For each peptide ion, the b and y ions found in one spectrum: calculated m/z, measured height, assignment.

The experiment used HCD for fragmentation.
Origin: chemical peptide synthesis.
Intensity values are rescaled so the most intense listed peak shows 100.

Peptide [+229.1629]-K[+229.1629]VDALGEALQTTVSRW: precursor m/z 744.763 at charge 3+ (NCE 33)
205.097  2 y1+
294.218  5 b1++
343.752  5 b2++
361.198  2 y2+
401.265  100 b3++
436.784  23 b4++
448.230  7 y3+
493.326  27 b5++
521.837  16 b6++
547.299  5 y4+
586.358  48 b7++
621.877  65 b8++
648.346  11 y5+
678.419  30 b9++
742.448  22 b10++
749.394  26 y6+
792.972  6 b11++
801.523  4 b3+
843.496  2 b12++
872.561  2 b4+
877.453  19 y7+
985.645  2 b5+
990.537  10 y8+
1042.666  1 b6+
1061.574  9 y9+
1171.709  2 b7+
1190.616  2 y10+
1242.746  2 b8+
1247.638  9 y11+
1355.830  2 b9+
1360.722  2 y12+
1431.759  8 y13+

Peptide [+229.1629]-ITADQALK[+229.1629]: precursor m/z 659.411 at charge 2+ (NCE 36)
343.254  68 b1+
376.276  68 y1+
444.302  30 b2+
489.360  34 y2+
515.339  18 b3+
560.397  29 y3+
630.366  100 b4+
688.456  75 y4+
758.425  31 b5+
803.482  23 y5+
829.462  44 b6+
874.520  26 y6+
942.546  25 b7+
975.567  73 y7+

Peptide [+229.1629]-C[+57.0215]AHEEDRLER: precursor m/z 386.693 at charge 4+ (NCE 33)
175.119  39 y1+
287.177  32 y4++
299.652  24 b3++
304.162  12 y2+
344.690  30 y5++
361.844  23 y8+++
364.173  14 b4++
376.508  4 b7+++
385.523  4 y9+++
390.201  55 b1+
409.212  28 y6++
417.246  14 y3+
428.695  11 b5++
457.217  6 b9+++
461.238  43 b2+
473.733  100 y7++
486.208  11 b6++
542.263  30 y8++
577.781  11 y9++
598.297  6 b3+

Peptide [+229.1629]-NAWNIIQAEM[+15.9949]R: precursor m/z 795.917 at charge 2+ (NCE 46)
175.119  38 y1+
322.154  2 y2+
344.213  71 b1+
415.250  59 b2+
601.330  35 b3+
715.372  100 b4+
828.457  28 b5+
941.541  9 b6+
1069.599  3 b7+
1140.636  1 b8+

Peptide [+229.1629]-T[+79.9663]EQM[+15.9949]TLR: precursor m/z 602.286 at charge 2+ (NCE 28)
175.119  100 y1+
288.203  27 y2+
389.251  35 y3+
411.184  88 b1+
536.286  19 y4+
540.227  33 b2+
664.345  43 y5+
668.285  36 b3+
793.387  70 y6+
815.321  21 b4+
916.368  9 b5+
1029.453  11 b6+

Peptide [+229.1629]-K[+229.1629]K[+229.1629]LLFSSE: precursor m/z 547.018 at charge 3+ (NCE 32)
148.060  88 y1+
235.092  100 y2+
294.218  24 b1++
322.124  22 y3+
469.193  7 y4+
472.847  22 b2++
529.389  46 b3++
585.931  71 b4++
587.428  2 b1+
659.465  46 b5++
702.981  44 b6++
746.497  20 b7++
1052.619  5 y7+

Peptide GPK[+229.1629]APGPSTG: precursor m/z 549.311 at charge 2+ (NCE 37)
155.081  21 b2+
177.087  5 y2+
264.119  4 y3+
340.718  11 b5++
361.172  27 y4+
369.229  7 b6++
417.755  6 b7++
418.193  12 y5+
461.271  8 b8++
511.795  4 b9++
512.339  75 b3+
515.246  52 y6+
583.377  100 b4+
586.283  7 y7+
680.429  6 b5+
737.451  40 b6+
921.536  2 b8+
943.541  4 y8+